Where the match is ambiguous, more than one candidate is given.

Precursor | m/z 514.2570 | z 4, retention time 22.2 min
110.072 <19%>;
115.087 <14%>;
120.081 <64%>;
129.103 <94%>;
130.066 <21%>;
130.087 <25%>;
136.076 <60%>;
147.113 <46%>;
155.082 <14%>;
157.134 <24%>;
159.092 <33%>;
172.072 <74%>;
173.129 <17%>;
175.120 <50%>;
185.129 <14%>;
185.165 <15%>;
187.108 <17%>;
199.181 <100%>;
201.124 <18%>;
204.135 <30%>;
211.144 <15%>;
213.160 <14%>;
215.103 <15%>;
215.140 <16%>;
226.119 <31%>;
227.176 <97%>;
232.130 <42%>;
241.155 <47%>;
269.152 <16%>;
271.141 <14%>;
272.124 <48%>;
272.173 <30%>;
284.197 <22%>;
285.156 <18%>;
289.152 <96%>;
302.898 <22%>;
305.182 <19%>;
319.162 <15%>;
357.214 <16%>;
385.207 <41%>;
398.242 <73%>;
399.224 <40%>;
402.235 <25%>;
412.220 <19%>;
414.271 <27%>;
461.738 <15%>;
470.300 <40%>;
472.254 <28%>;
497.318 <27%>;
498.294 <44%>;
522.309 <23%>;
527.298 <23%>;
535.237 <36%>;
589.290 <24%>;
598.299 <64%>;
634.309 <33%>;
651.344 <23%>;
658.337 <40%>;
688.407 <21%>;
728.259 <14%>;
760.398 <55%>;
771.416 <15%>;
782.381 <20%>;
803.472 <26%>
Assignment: IDRGETHLWSPQVSEDGK (0.90)
Modifications: none | Matched intensity: 25% | Cleavages seen: 7 of 17 | Order not fixed by the main ion series: I1-L8, W9-S10, P11-Q12, S14-E15
Fragment ions: 110.072 imm H | 129.103 y(1)-H2O | 130.087 y(1)-NH3 | 147.113 y(1) | 159.092 imm W | 187.108 y(2)-NH3 | 201.124 a(2) | 204.135 y(2) | 319.162 y(3) | 412.220 internal SPQV | 461.738 b(8)²⁺ | 535.237 y(5) | 589.290 b(10)-H2O²⁺ | 598.299 b(10)²⁺ | 634.309 y(6) | 760.398 b(13)²⁺

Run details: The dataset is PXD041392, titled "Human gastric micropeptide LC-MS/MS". Sample species: Homo sapiens. Enzymatic digestion was performed using trypsin. Spectra were recorded on Orbitrap Fusion Lumos using HCD fragmentation.